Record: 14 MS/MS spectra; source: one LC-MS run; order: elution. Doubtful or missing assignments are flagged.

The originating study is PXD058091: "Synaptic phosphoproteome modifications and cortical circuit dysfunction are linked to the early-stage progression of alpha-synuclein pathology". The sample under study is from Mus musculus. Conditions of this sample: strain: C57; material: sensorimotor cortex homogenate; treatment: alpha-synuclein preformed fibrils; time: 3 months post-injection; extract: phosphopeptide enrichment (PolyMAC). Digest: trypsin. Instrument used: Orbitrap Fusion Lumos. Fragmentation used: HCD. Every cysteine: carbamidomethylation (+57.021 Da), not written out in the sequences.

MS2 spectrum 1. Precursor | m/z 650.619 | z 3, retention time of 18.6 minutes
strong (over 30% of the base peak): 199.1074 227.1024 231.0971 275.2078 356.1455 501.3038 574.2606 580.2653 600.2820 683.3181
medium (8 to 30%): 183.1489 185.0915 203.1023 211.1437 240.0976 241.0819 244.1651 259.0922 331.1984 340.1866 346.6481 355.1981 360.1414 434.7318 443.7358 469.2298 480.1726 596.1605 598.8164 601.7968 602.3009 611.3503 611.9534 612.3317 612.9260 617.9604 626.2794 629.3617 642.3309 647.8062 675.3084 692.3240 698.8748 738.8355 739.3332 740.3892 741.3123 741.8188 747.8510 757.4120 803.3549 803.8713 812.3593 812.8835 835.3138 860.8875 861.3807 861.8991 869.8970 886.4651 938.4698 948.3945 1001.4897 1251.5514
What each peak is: y(2) at 275.21; y(4) at 501.30; y(5) at 629.36; y(7) at 886.47; y(7)^2 at 443.74; y(8) at 1001.49; y(12)^2 at 741.31; y(15)^3 at 612.93; b(2) at 211.14; b(3) at 340.19; b(4) at 469.23; y(5)-H2O at 611.35; y(5)-NH3 at 612.33; y(6)-NH3 at 740.39; y(7)-H2O^2 at 434.73; y(10)-H3PO4^2 at 600.28; y(12)-H3PO4^2 at 692.32; y(15)-H3PO4^2 at 869.90; a(2) at 183.15; precursor-H3PO4^3 at 617.96; int PEK at 355.20; int PEE at 356.15; int PSS[Phospho]ED at 596.16; y(12)^2 M+1 at 741.82
Candidates, best first:
- LPEEPSS[Phospho]EDEQQPEKK, 0.90
- LPEEPS[Phospho]SEDEQQPEKK, 0.10
Same sequence; the site is what is uncertain.
Formula: C78H125N20O36P
Bond coverage: 9 of 15
Order taken from the database: P5-E8, E10-Q11, P13-E14

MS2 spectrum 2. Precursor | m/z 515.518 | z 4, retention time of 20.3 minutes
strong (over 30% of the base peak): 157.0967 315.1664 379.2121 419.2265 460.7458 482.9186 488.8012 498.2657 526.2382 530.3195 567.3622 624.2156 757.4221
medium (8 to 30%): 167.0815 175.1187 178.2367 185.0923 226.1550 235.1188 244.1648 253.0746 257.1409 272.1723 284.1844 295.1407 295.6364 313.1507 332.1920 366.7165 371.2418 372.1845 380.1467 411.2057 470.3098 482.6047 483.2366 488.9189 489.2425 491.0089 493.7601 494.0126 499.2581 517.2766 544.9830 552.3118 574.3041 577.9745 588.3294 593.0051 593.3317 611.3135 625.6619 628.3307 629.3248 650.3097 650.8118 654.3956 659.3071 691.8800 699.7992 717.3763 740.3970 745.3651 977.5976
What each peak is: y(1) at 175.12; y(2) at 272.17; y(3) at 371.24; y(4) at 470.31; y(5) at 567.36; y(5)^2 at 284.18; y(6) at 654.40; y(9)^2 at 488.80; y(12)^2 at 691.88; y(17)^3 at 625.66; y(18)^4 at 493.76; b(2) at 185.09; y(10)-H3PO4^2 at 530.32; y(13)-NH3^2 at 740.40; b(2)-H2O at 167.08; a(2) at 157.10; y(18)^4 M+1 at 494.01
Candidates, best first:
- SPGSPHNPKT[Phospho]PPKSPVVPR, 0.90
- SPGS[Phospho]PHNPKTPPKSPVVPR, 0.05
Same sequence; the site is what is uncertain.
Formula: C88H144N27O28P
Bond coverage: 10 of 18
Order taken from the database: G3-N7, P8-T10, P11-K13

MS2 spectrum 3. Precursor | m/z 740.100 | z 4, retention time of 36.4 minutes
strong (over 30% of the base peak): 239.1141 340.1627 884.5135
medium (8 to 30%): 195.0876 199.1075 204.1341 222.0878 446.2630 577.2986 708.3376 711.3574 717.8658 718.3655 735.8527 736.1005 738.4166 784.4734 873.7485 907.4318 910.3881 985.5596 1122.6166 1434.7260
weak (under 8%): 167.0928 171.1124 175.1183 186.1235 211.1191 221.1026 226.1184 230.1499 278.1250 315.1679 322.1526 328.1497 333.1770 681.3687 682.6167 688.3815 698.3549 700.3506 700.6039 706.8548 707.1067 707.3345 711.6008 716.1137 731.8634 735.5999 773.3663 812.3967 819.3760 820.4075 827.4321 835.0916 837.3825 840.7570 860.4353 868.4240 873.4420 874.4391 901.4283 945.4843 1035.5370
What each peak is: y(2) at 204.13; y(3) at 333.18; y(3)^2 at 167.09; y(4) at 446.26; y(6) at 688.38; y(8) at 884.51; y(9) at 985.56; y(10) at 1122.62; y(13)^2 at 738.42; b(2) at 239.11; b(3) at 340.16; y(2)-H2O at 186.12; y(3)-H2O at 315.17; y(12)-NH3^2 at 681.37; b(2)-H2O at 221.10; b(3)-H2O at 322.15; a(2) at 211.12; precursor-H2O^4 at 735.60; precursor-NH3^4 at 735.85; int TP-CO at 171.11; int TP at 199.11; int PQ at 226.12; precursor-NH3^4 M+1 at 736.10
Candidates, best first:
- THTPSPTS[Phospho]PKSNS[Phospho]PQKHTPVLELEGK, 0.25
- THTPS[Phospho]PTS[Phospho]PKSNSPQKHTPVLELEGK, 0.20
- THTPS[Phospho]PTSPKSNS[Phospho]PQKHTPVLELEGK, 0.15
- THTPSPTSPKS[Phospho]NS[Phospho]PQKHTPVLELEGK, 0.05
Same sequence; the site is what is uncertain.

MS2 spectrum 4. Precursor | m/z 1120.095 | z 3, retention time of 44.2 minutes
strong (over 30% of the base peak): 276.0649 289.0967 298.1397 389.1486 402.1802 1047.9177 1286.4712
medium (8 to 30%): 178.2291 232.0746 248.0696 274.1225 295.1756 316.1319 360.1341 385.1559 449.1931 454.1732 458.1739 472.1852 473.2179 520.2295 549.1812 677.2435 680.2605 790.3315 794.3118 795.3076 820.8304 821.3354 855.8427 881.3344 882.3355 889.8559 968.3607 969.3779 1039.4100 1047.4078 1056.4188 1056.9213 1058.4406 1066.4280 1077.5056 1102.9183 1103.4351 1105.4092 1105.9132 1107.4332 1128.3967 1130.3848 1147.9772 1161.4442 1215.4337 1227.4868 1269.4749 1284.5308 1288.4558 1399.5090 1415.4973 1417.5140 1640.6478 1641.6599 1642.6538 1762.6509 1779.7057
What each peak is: y(4) at 449.19; y(5) at 520.23; y(6) at 680.26; y(7) at 794.31; y(8) at 881.33; y(9) at 968.36; y(10) at 1128.40; y(11) at 1215.43; y(12) at 1286.47; y(13) at 1415.50; y(15) at 1640.65; y(15)^2 at 820.83; y(20)^2 at 1105.41; b(2) at 276.06; b(3) at 389.15; b(4) at 549.18; b(5) at 677.24; b(6) at 790.33; y(20)-H3PO4^2 at 1056.42; b(19)-NH3^2 at 1107.43; a(2) at 248.07; int CAG at 289.10; int PMS at 316.13; int CAQ at 360.13; int LCQ at 402.18; int QLCA at 473.22; y(15)^2 M+1 at 821.34; y(20)-H3PO4^2 M+1 at 1056.92; y(20)^2 M+1 at 1105.91; y(15) M+1 at 1641.66; y(15) M+2 at 1642.65
Candidates, best first:
- DCLCQLCAQPMSSS[Phospho]PKEASCSSNCAGCGR, 0.65
- DCLCQLCAQPMS[Phospho]SSPKEASCSSNCAGCGR, 0.20
- DCLCQLCAQPMSS[Phospho]SPKEASCSSNCAGCGR, 0.15
Same sequence; the site is what is uncertain.

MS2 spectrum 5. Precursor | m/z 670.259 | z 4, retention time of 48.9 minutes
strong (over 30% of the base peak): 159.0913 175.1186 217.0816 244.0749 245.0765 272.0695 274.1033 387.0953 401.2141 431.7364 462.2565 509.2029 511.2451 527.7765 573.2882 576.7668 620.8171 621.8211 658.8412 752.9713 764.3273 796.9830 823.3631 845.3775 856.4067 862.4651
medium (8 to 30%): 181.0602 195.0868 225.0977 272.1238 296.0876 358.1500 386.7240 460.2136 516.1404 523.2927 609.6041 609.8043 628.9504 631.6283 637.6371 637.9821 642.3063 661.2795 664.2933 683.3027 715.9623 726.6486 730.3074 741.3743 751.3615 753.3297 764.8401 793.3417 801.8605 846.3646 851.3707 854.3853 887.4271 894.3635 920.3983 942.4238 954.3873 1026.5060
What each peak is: y(1) at 175.12; y(3) at 401.21; y(8)^2 at 511.25; y(9)^2 at 576.77; y(12)^2 at 793.34; y(14)^2 at 894.36; y(16)^3 at 661.28; y(19)^3 at 796.98; y(8)-H3PO4^2 at 462.26; y(9)-H3PO4^2 at 527.78; y(10)-H3PO4^2 at 620.82; y(13)-H3PO4^2 at 801.86; y(14)-H3PO4^2 at 845.38; y(15)-NH3^2 at 954.39; y(16)-H3PO4^2 at 942.42; b(2)-H2O at 272.07; b(3)-H2O at 387.10; b(4)-H2O at 516.14; int YGH at 358.15; imm W at 159.09
Candidates, best first:
- ECDEYGHSDSCWMPVRTS[Phospho]PER, 0.85
- ECDEYGHSDSCWMPVRT[Phospho]SPER, 0.10
Same sequence; the site is what is uncertain.
Formula: C106H157N32O42PS3
Bond coverage: 8 of 20
Order taken from the database: E1-C2, D3-Y5, G6-H7, S8-D9, S10-W12, P14-S18, P19-E20

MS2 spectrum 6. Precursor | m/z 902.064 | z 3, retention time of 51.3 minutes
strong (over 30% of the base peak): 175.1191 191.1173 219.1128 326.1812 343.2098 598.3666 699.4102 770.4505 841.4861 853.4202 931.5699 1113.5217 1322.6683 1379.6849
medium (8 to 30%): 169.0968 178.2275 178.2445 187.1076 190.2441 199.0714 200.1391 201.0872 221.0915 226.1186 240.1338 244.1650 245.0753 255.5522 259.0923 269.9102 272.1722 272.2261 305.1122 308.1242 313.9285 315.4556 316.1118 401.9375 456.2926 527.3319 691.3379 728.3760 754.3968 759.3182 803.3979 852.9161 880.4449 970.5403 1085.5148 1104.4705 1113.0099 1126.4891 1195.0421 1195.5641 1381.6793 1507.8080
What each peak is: y(1) at 175.12; y(3) at 343.21; y(4) at 456.29; y(5) at 527.33; y(6) at 598.37; y(7) at 699.41; y(8) at 770.45; y(9) at 841.49; y(10) at 970.54; y(16)^2 at 803.40; b(2) at 219.11; y(3)-NH3 at 326.18; y(14)-H3PO4 at 1322.67; y(15)-H3PO4 at 1379.68; y(16)-H3PO4 at 1507.81; y(16)-H3PO4^2 at 754.40; y(23)-H3PO4^2 at 1113.01; a(2) at 191.12; int PA at 169.10; int AK at 200.14; int EA at 201.09; int YG at 221.09; int ED at 245.08; int EE at 259.09; int YGS at 308.12; int DEA at 316.11
Candidates, best first:
- AFYGSEEDEAKGPGS[Phospho]EEAATAALPAR, 0.99
Formula: C112H171N30O46P
Bond coverage: 11 of 25
Order taken from the database: A1-F2, Y3-A10, K11-E16, P24-A25

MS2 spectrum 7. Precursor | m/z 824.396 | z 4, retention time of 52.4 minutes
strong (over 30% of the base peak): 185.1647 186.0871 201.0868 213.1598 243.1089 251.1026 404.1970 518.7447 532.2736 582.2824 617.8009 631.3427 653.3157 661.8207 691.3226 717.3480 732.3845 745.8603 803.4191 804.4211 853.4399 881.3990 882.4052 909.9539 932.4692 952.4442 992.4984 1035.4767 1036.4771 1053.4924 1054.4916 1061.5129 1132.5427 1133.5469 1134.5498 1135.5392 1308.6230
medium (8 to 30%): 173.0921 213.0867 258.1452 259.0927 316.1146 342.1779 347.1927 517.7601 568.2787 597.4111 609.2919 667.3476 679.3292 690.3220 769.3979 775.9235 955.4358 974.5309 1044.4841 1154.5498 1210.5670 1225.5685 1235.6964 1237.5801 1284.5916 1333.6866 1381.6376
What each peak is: y(25)^2 at 1308.62; b(5) at 679.33; b(6)^2 at 404.20; b(8)^2 at 517.76; b(9)^2 at 582.28; b(10)^2 at 617.80; b(11)^2 at 653.32; b(12)^2 at 717.35; b(13)^2 at 745.86; y(12)-H3PO4 at 1225.57; y(14)-H3PO4^2 at 690.32; b(4)-H2O at 532.27; b(10)-NH3^2 at 609.29
Candidates, best first:
- RQQHEQLNEAAQGILTGPGDMS[Phospho]PSASQVHK, 0.85
Formula: C133H217N44O50PS
Bond coverage: 8 of 29
Order taken from the database: R1-E5, L7-N8, I14-K30
Apparently also in the isolation window: VTVDHAEEATVGQAEEATVGQAEK, 3+, precursor 823.73. Ions: y(3) at 347.19; y(6) at 631.34; y(7) at 732.38; b(8) at 881.40; y(9) at 932.47; b(9) at 952.44; b(10) at 1053.49; y(10) at 1061.51; y(11) at 1132.54

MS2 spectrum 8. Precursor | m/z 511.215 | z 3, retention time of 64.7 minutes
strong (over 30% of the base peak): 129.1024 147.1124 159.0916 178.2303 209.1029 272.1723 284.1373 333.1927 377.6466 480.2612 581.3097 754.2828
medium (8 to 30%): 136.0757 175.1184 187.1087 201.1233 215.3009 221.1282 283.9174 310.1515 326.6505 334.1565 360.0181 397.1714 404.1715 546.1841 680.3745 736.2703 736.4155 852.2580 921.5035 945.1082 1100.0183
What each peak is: y(1) at 147.11; y(2) at 333.19; y(3) at 480.26; y(4) at 581.31; y(5) at 680.37; b(2) at 209.10; b(3) at 310.15; b(7) at 852.26; y(1)-H2O at 129.10; b(7)-H3PO4 at 754.28; b(7)-H3PO4^2 at 377.65; int VT at 201.12; int FW at 334.16; imm W at 159.09
Candidates, best first:
- AHTMT[Phospho]DDVTFWK, 0.95
Formula: C65H95N16O23PS
Bond coverage: 7 of 11
Order taken from the database: A1-H2, M4-D7

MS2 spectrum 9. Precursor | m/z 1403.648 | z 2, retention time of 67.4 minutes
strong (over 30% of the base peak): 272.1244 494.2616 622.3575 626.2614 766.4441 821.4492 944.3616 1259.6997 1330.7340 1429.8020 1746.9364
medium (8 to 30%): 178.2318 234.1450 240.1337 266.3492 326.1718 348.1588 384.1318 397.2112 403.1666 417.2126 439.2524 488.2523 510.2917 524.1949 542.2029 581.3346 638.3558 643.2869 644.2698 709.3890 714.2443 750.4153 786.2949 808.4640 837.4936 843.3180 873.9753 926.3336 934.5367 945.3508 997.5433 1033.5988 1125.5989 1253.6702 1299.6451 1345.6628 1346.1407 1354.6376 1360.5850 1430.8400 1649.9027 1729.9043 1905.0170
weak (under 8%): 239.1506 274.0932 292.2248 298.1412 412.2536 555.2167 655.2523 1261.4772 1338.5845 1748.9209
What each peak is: y(2) at 234.15; y(3) at 397.21; y(4) at 494.26; y(5) at 622.36; y(6) at 750.42; y(7) at 821.45; y(8) at 934.54; y(9) at 1033.60; y(11) at 1259.70; y(12) at 1330.73; y(13) at 1429.80; y(15) at 1649.90; y(16) at 1746.94; y(16)^2 at 873.98; y(18) at 1905.02; b(3) at 272.12; b(4) at 403.17; y(16)-NH3 at 1729.90; b(7)-H3PO4 at 644.27; int APE at 298.14; int PEV at 326.17; int PYS at 348.16; int VLAQ at 412.25; int PGYV at 417.21; int PEVL at 439.25; int PGYVA at 488.25; int PEVLA at 510.29; int PEVLAQ at 638.36
Candidates, best first:
- GDVMS[Phospho]TACGTPGYVAPEVLAQKPYSK, 0.55
- GDVMST[Phospho]ACGTPGYVAPEVLAQKPYSK, 0.40
Same sequence; the site is what is uncertain.

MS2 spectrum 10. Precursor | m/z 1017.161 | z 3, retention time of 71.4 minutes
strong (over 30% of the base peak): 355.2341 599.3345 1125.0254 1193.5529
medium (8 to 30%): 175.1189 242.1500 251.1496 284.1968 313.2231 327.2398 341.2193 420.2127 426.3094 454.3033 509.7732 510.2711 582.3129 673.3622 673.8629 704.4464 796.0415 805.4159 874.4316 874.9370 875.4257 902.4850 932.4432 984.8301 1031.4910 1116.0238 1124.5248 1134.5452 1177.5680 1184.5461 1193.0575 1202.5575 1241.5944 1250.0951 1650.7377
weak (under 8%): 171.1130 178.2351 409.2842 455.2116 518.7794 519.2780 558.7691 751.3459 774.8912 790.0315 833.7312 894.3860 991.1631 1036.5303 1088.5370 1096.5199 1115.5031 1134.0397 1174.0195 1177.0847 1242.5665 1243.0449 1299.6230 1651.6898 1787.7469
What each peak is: y(1) at 175.12; y(5) at 599.33; b(2) at 171.11; b(3) at 284.20; b(4) at 355.23; b(5) at 454.30; b(7) at 704.45; y(5)-NH3 at 582.31; y(7)-H3PO4 at 805.42; y(9)-H3PO4^2 at 509.77; y(12)-H3PO4^2 at 673.36; y(16)-H3PO4^2 at 874.43; y(19)-H3PO4^2 at 1031.49; y(21)-H3PO4^2 at 1124.52; y(22)-H3PO4^2 at 1193.06; b(23)-H3PO4^2 at 1177.08; a(4) at 327.24; a(5) at 426.31; int GIA at 242.15; int GIAV at 341.22; y(12)-H3PO4^2 M+1 at 673.86; y(16)-H3PO4^2 M+1 at 874.94
Candidates, best first:
- LGIAVIHGEAQDAESDLVDGRHS[Phospho]PPMVR, 0.85
Formula: C126H206N39O45PS
Bond coverage: 7 of 27
Order taken from the database: L1-G2, I6-H7, G8-S23, P24-V27

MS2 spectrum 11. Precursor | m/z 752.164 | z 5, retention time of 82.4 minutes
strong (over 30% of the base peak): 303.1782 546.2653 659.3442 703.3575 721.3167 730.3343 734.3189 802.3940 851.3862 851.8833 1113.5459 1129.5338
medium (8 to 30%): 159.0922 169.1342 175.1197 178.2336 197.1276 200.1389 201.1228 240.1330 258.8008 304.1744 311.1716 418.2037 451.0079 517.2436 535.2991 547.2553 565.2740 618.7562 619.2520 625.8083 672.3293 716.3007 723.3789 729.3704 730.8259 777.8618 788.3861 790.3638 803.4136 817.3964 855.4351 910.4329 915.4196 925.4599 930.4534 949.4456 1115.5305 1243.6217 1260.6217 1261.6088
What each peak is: y(1) at 175.12; y(2) at 303.18; y(3) at 418.20; y(4) at 546.27; y(5) at 659.34; y(6) at 788.39; y(9) at 1113.55; y(10) at 1260.62; y(15)^2 at 930.45; b(13)^2 at 730.33; b(15)^2 at 851.39; b(17)^2 at 949.45; b(21)^3 at 790.36; b(10)-H3PO4^2 at 517.24; b(13)-H2O^2 at 721.32; b(14)-H2O^2 at 777.86; b(15)-H3PO4^2 at 802.39; int PV-CO at 169.13; int PV at 197.13; int PNV at 311.17; b(15)^2 M+1 at 851.88
Candidates, best first:
- DRSSS[Phospho]APNVHINTIEPVNIDEKFPEVELQDQR, 0.35
- DRSS[Phospho]SAPNVHINTIEPVNIDEKFPEVELQDQR, 0.30
- DRS[Phospho]SSAPNVHINTIEPVNIDEKFPEVELQDQR, 0.25
Same sequence; the site is what is uncertain.

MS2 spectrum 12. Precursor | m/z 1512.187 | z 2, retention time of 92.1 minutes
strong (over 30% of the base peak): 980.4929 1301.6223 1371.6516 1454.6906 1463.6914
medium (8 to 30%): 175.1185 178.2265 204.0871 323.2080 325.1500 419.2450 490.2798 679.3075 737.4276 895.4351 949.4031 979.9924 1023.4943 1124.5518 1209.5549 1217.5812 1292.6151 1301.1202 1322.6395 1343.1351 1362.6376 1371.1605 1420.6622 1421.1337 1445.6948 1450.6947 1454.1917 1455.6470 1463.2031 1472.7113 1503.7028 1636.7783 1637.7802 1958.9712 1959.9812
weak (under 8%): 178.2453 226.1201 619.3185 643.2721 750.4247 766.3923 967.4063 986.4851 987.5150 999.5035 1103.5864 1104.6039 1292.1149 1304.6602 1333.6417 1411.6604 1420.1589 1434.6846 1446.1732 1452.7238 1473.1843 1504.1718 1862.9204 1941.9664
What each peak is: y(1) at 175.12; y(3) at 419.25; y(4) at 490.28; y(5) at 619.32; y(6) at 766.39; y(7) at 895.44; y(8) at 1023.49; y(10) at 1209.55; y(11) at 1322.64; y(12) at 1450.69; y(13) at 1636.78; y(16) at 1958.97; y(16)^2 at 979.99; y(24)^2 at 1301.12; y(16)-NH3 at 1941.97; y(24)-H2O^2 at 1292.11; y(24)-NH3^2 at 1292.62; y(25)-NH3^2 at 1343.14; y(26)-H2O^2 at 1371.16; y(26)-NH3^2 at 1371.65; y(27)-NH3^2 at 1420.16; b(4)-H3PO4 at 325.15; b(8)-H3PO4 at 679.31; b(12)-H3PO4 at 967.41; precursor-H3PO4^2 at 1463.20; int PAG at 226.12; int PPK at 323.21; int PPKWQI at 750.42; y(16)^2 M+1 at 980.49; y(27)-NH3^2 M+1 at 1420.66; y(13) M+1 at 1637.78; y(16) M+1 at 1959.98
Candidates, best first:
- S[Phospho]PGTPAGEGSGSPPKWQIGEQEFEALMR, 0.60
- SPGT[Phospho]PAGEGSGSPPKWQIGEQEFEALMR, 0.25
- SPGTPAGEGSGS[Phospho]PPKWQIGEQEFEALMR, 0.10
Same sequence; the site is what is uncertain.

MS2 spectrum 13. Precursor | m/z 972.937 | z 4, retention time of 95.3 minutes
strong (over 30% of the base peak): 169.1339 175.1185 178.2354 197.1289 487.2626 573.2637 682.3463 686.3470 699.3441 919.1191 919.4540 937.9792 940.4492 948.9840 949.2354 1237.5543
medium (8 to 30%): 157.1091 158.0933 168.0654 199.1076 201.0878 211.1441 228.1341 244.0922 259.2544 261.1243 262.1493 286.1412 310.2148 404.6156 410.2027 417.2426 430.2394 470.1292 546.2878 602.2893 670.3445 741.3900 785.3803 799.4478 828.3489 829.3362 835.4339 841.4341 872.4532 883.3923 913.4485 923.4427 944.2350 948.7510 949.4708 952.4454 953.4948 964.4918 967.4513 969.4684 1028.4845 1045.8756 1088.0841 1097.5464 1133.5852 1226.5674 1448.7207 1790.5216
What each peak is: y(1) at 175.12; y(2) at 262.15; y(4) at 430.24; y(5) at 487.26; y(6) at 602.29; y(7) at 699.34; b(7) at 828.35; b(11) at 1237.55; y(1)-H2O at 157.11; y(1)-NH3 at 158.09; y(9)-H3PO4 at 883.39; int DGA at 244.09; int GLD at 286.14; int LPV at 310.21; int PPSQ at 410.20; int PPSQY at 573.26; int PPSQYL at 686.35
Candidates, best first:
- ESGLDYYPPSQYLLPVLEQDGAENTQDS[Phospho]PDGPASR, 0.80

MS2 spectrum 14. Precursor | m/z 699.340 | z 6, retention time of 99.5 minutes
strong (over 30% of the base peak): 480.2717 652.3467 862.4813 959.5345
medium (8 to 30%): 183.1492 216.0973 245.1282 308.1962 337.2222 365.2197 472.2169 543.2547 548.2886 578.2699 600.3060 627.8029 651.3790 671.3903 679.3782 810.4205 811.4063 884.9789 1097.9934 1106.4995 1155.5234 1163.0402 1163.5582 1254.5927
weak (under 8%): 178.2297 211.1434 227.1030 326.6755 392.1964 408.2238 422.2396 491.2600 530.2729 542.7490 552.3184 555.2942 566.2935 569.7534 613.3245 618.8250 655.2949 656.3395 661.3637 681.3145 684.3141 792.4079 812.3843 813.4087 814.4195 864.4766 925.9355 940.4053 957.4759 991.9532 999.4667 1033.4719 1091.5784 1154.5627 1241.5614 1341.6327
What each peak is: y(3) at 408.22; y(4) at 555.29; y(5) at 652.35; y(5)^2 at 326.68; y(7) at 862.48; y(8) at 959.53; y(8)^2 at 480.27; y(17)^2 at 884.98; b(2) at 216.10; b(4) at 472.22; b(5) at 600.31; b(9)^2 at 542.75; b(10) at 1155.52; b(10)^2 at 578.27; b(11) at 1254.59; b(11)^2 at 627.80; b(12) at 1341.63; b(10)-NH3^2 at 569.75; b(21)-H3PO4^2 at 1106.50; b(22)-H3PO4^2 at 1163.04; int IP-CO at 183.15; int IP at 211.14; int PE at 227.10; int PF at 245.13; int PPL at 308.20; int IPGP at 365.22; int PFF at 392.20; int PGPLG at 422.24; int PPLPF at 552.32; int PEEEAV at 655.29
Candidates, best first:
- SQQQKPEEEAVSSSQS[Phospho]PTATEIPGPLGSGLMPPLPFFNK, 0.55
- SQQQKPEEEAVSSS[Phospho]QSPTATEIPGPLGSGLMPPLPFFNK, 0.15
- SQQQKPEEEAVSS[Phospho]SQSPTATEIPGPLGSGLMPPLPFFNK, 0.10
Same sequence; the site is what is uncertain.